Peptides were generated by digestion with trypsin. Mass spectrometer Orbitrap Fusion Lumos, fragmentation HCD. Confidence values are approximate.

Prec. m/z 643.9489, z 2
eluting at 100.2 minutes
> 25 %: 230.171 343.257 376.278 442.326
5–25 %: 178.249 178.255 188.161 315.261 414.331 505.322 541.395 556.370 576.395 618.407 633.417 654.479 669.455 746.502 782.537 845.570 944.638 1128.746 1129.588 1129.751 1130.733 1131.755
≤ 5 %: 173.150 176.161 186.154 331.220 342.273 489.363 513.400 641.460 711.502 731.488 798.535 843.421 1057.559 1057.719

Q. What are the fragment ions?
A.
230.171 tag ion
315.261 a1+
343.257 b1+
376.278 y1+
414.331 a2+
442.326 b2+
489.363 y2+
513.400 a3+
541.395 b3+
576.395 y3+
633.417 y4+
654.479 b4+
711.502 b5+
746.502 y5+
798.535 b6+
845.570 y6+
944.638 y7+

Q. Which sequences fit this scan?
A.
- [TMT6plex]-IVVIGSLK[TMT6plex] (0.99)